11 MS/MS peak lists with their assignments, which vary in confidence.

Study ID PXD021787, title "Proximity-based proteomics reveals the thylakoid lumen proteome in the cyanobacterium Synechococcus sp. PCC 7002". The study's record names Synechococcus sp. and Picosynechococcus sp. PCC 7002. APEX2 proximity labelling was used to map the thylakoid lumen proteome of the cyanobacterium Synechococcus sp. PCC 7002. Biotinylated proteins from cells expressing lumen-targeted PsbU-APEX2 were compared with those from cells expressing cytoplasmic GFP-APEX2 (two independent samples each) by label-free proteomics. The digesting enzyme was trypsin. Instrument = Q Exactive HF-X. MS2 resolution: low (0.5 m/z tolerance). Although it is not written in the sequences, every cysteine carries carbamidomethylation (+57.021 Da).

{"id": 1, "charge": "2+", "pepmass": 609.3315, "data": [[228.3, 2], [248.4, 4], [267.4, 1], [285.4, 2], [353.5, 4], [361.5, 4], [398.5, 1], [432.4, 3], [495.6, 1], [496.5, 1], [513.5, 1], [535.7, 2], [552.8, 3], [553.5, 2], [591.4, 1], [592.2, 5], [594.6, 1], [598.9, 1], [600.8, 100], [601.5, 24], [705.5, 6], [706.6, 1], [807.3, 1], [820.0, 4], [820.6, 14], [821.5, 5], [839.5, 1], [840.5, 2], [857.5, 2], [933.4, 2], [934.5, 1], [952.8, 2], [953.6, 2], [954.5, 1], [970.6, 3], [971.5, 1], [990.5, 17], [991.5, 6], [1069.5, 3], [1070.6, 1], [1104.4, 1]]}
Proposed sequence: INGLDCLAITK
ID confidence: very strong, 99%
Peak assignments: {"y2": 248.4, "y3": 361.5, "y4": 432.4, "y6": 705.5, "y6++": 353.5, "y7": 820.6, "y8": 933.4, "y9": 990.5, "y10++": 552.8, "b2": 228.3, "b3": 285.4, "b9": 970.6, "b8-NH3": 840.5, "b9-H2O": 952.8, "b9-NH3": 953.6, "precursor-H2O++": 600.8, "y6 13C": 706.6, "y7 13C": 821.5, "y8 13C": 934.5, "b9-NH3 13C": 954.5, "b9 13C": 971.5, "y9 13C": 991.5}

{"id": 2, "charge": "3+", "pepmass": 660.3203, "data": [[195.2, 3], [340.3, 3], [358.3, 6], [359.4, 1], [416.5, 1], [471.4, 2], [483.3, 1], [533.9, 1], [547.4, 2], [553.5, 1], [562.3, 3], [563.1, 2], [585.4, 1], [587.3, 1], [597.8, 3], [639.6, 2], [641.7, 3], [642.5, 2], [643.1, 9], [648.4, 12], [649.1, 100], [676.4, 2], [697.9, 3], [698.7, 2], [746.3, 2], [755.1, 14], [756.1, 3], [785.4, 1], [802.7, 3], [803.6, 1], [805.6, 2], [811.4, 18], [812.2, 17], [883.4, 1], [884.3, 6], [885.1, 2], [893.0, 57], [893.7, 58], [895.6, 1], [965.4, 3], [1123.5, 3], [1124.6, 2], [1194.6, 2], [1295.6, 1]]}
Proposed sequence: GHYLNVTAGTCEEMLKR
ID confidence: very strong, 99%
Peak assignments: {"y6": 805.6, "y7": 965.4, "y9": 1123.5, "y9++": 562.3, "y10": 1194.6, "y10++": 597.8, "y11": 1295.6, "y11++": 648.4, "y12++": 697.9, "y13++": 755.1, "y14++": 811.4, "y15++": 893.0, "y16+++": 641.7, "b2": 195.2, "b3": 358.3, "b3-H2O": 340.3, "b12-H2O++": 643.1, "b3 13C": 359.4, "y9 13C": 1124.6}

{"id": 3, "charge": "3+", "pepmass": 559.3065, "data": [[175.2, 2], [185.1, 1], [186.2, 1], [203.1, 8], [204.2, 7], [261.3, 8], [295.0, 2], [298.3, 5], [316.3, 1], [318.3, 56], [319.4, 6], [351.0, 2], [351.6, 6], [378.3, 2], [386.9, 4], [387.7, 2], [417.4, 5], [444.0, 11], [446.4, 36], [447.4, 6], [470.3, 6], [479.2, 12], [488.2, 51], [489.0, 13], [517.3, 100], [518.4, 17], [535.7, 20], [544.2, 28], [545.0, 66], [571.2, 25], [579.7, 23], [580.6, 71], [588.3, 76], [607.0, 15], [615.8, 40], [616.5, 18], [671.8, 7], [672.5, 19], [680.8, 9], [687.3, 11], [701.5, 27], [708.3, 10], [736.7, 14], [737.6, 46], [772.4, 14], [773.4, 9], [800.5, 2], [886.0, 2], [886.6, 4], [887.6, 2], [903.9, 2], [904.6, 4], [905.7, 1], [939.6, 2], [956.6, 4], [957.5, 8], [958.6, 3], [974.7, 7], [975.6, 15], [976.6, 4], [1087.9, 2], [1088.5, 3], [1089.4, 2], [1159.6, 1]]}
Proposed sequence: TTLTAAITMALAAQGGGK
ID confidence: very strong, 99%
Peak assignments: {"y3": 261.3, "y4": 318.3, "y5": 446.4, "y6": 517.3, "y7": 588.3, "y7++": 295.0, "y8": 701.5, "y9": 772.4, "y9++": 386.9, "y15++": 680.8, "y16++": 737.6, "b2": 203.1, "b3": 316.3, "b4": 417.4, "b7": 672.5, "b9": 904.6, "b10": 975.6, "b11": 1088.5, "b11++": 545.0, "b12": 1159.6, "b12++": 580.6, "b13++": 615.8, "b15++": 708.3, "b3-H2O": 298.3, "b5-H2O": 470.3, "b10-H2O": 957.5, "b10-H2O++": 479.2, "b13-H2O++": 607.0, "b9-H2O++ or y10-NH3++": 444.0, "b5 or b10++": 488.2, "y7-NH3 or b12-H2O++": 571.2, "y5 13C": 447.4, "y6 13C": 518.4, "b9 13C": 905.7, "b10-H2O 13C": 958.6, "b10 13C": 976.6, "b11 13C": 1089.4}

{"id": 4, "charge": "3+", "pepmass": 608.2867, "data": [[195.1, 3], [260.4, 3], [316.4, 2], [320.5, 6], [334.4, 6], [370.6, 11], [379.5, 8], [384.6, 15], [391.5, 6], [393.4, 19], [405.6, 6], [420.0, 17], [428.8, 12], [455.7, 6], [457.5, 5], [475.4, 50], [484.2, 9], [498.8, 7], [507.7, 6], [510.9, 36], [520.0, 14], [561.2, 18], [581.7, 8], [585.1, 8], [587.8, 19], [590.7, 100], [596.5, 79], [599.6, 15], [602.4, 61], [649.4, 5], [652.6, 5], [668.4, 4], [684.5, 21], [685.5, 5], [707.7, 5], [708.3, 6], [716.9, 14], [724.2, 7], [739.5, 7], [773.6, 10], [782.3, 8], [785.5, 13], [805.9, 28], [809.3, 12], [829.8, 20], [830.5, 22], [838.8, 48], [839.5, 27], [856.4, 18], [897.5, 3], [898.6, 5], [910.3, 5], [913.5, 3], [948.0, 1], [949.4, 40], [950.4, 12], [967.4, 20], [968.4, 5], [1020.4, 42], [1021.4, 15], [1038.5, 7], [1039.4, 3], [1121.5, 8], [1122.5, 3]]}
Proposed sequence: GHYLNVTAGTCEEMLK
ID confidence: very strong, 99%
Peak assignments: {"y5": 649.4, "y6": 809.3, "y7": 910.3, "y7++": 455.7, "y8": 967.4, "y8++": 484.2, "y9": 1038.5, "y9++": 520.0, "b2": 195.1, "b5": 585.1, "b6": 684.5, "b7": 785.5, "b7++": 393.4, "b8": 856.4, "b8++": 428.8, "b9": 913.5, "b9++": 457.5, "b10++": 507.7, "b11++": 587.8, "b12++": 652.6, "b13++": 716.9, "b14++": 782.3, "b15++": 838.8, "y8-H2O++": 475.4, "y9-H2O++": 510.9, "y10-H2O": 1121.5, "y10-H2O++": 561.2, "y14-H2O++": 805.9, "b8-H2O++": 420.0, "b10-H2O++": 498.8, "b15-H2O++": 829.8, "precursor-H2O+++": 602.4, "b6 13C": 685.5, "y8 13C": 968.4, "y9 13C": 1039.4, "y10-H2O 13C": 1122.5}

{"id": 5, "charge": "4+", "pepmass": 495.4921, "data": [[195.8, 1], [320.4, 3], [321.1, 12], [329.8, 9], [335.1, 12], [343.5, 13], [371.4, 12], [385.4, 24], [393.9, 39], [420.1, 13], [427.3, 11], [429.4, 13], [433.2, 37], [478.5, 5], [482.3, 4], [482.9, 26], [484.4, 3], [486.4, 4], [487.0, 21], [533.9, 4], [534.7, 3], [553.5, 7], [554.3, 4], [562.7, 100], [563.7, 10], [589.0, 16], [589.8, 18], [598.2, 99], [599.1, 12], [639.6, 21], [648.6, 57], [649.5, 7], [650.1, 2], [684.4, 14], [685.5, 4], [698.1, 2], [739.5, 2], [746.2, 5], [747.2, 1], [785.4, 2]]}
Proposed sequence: GHYLNVTAGTCEEMLKR
ID confidence: strong, 90%
Peak assignments: {"y8++": 533.9, "y9++": 562.7, "y10++": 598.2, "y11++": 648.6, "b6": 684.4, "b7": 785.4, "y10-H2O++": 589.0, "b6 13C": 685.5}

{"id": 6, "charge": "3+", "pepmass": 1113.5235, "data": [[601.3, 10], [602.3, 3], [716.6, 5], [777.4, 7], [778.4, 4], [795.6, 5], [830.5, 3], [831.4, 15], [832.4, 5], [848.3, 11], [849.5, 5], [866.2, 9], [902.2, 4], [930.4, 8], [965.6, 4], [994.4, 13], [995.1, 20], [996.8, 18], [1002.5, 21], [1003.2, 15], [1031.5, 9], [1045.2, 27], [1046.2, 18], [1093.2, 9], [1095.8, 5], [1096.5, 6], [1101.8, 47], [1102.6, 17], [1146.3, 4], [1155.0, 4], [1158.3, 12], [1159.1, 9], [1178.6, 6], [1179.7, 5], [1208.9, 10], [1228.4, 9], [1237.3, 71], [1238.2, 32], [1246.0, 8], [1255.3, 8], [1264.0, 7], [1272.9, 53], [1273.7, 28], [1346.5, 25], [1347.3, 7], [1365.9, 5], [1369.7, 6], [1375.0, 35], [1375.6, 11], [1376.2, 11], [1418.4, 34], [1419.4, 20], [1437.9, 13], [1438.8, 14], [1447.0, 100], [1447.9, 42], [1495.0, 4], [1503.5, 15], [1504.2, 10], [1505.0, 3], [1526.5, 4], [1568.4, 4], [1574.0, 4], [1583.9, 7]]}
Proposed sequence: GFEIGSGFAGTLLTGQEHNDEFTVDDQGQIR
ID confidence: very strong, 99%
Peak assignments: {"y5": 601.3, "y7": 831.4, "y8": 930.4, "y9": 1031.5, "y10": 1178.6, "y17++": 994.4, "y18++": 1045.2, "y19++": 1101.8, "y20++": 1158.3, "y21++": 1208.9, "y22++": 1237.3, "y23++": 1272.9, "y24++": 1346.5, "y25++": 1375.0, "y26++": 1418.4, "y27++": 1447.0, "y28++": 1503.5, "y28+++": 1002.5, "b9": 866.2, "b26++": 1369.7, "b29++": 1526.5, "b8-H2O": 777.4, "b9-H2O": 848.3, "y5 13C": 602.3, "b8-H2O 13C": 778.4, "y7 13C": 832.4, "b9-H2O 13C": 849.5, "y10 13C": 1179.7}

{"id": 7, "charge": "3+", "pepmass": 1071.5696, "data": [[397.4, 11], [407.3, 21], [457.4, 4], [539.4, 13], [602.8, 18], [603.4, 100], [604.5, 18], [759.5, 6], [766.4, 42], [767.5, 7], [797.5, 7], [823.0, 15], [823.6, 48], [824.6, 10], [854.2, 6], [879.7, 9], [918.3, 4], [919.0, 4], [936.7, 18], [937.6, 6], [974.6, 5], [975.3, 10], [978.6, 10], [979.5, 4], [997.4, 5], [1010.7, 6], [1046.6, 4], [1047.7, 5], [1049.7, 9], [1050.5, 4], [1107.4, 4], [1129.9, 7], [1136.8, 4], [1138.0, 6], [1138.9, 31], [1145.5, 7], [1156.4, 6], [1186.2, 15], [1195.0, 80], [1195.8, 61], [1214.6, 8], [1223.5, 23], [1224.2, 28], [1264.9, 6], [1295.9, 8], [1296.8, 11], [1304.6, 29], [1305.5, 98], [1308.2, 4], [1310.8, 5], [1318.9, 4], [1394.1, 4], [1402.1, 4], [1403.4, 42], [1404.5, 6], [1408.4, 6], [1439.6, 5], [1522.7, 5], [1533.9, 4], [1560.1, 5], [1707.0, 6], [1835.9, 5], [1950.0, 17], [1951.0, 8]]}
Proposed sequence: unidentified

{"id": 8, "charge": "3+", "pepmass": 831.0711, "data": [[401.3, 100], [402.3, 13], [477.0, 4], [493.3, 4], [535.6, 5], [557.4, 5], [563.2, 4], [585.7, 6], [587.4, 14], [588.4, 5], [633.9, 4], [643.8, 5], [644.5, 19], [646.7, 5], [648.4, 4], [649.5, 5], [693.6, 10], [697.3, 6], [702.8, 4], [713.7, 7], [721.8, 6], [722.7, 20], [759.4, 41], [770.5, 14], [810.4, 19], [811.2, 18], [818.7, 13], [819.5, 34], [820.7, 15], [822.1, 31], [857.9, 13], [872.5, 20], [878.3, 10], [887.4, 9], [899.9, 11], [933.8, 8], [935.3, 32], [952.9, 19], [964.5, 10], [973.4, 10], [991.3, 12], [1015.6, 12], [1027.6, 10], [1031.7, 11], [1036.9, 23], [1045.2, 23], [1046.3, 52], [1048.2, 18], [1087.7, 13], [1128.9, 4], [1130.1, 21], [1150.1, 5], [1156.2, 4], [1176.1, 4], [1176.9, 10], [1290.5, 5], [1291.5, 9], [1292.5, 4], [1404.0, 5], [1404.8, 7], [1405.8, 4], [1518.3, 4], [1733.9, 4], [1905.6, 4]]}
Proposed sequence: ITDYAEELLQDLNTLDGWPER
ID confidence: very strong, 99%
Peak assignments: {"y3": 401.3, "y4": 587.4, "y5": 644.5, "y6": 759.4, "y7": 872.5, "y8": 973.4, "y9": 1087.7, "y12++": 722.7, "y15++": 899.9, "y16++": 964.5, "b4": 493.3, "b7": 822.1, "b8": 935.3, "b11": 1291.5, "b11++": 646.7, "b12": 1404.8, "b12++": 702.8, "b14++": 810.4, "b17++": 952.9, "b18++": 1046.3, "y11-H2O++": 649.5, "y19-H2O++": 1130.1, "b15-H2O++": 857.9, "b20-H2O++": 1150.1, "y17-H2O++ or y17-NH3++": 991.3, "y3 13C": 402.3, "y4 13C": 588.4, "b11 13C": 1292.5, "b12 13C": 1405.8}

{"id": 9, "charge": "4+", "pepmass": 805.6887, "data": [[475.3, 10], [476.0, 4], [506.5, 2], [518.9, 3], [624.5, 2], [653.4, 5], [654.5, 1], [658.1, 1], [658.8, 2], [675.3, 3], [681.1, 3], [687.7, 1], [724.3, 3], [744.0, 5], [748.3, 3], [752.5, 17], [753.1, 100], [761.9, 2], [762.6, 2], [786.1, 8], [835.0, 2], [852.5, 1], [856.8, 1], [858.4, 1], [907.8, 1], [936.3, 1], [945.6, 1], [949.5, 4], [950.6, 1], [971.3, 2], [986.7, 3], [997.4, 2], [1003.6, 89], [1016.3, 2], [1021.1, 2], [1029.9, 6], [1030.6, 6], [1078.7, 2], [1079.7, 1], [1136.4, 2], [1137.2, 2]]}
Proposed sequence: VLPSGQTQLFIGLHLIHEVTSPQAFAM(+15.99)LR
ID confidence: strong, 90%
Peak assignments: {"y5": 653.4, "y6": 724.3, "y8": 949.5, "y8++": 475.3, "y9++": 518.9, "y27+++": 1003.6, "b21++": 1136.4, "y5 13C": 654.5, "y8 13C": 950.6}

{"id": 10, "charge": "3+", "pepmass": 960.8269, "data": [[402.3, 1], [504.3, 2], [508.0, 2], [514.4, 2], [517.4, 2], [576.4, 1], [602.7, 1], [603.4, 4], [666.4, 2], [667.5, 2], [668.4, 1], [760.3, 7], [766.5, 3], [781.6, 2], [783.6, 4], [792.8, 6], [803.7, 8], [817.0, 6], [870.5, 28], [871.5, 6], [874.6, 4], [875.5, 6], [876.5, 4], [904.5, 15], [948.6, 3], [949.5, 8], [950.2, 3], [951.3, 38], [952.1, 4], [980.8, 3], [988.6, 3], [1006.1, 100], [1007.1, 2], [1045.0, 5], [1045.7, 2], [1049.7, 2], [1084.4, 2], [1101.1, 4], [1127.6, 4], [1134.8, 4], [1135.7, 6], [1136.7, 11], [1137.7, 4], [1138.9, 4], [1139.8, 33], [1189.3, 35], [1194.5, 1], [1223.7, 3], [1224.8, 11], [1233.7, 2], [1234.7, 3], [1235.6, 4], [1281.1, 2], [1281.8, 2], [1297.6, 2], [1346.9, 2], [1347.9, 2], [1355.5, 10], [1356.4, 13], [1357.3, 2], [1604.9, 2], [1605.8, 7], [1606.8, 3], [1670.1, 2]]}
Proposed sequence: MSHISTGGGASLELLEGKELPGIVALDDA
ID confidence: strong, 90%
Peak assignments: {"y5": 504.3, "y6": 603.4, "y9": 870.5, "y22++": 1084.4, "b19++": 949.5, "b20++": 1006.1, "b23++": 1139.8, "b24++": 1189.3, "b25++": 1224.8, "b26++": 1281.1, "y12-NH3": 1223.7, "b16-H2O++": 783.6, "y9 13C": 871.5}

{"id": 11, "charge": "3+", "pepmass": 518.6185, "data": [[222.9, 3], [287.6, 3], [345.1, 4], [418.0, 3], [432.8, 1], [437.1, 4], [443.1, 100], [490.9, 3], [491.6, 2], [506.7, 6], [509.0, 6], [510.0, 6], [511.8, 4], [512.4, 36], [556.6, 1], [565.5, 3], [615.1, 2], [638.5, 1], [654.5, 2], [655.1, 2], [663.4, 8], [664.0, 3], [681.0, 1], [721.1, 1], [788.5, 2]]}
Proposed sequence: LDPVIGRDDEIRR
ID confidence: strong, 95%
Peak assignments: {"y3++": 222.9, "y8++": 509.0, "y9++": 565.5, "y11++": 663.4, "b9++": 491.6, "y11-H2O++": 654.5, "precursor-H2O+++": 512.4}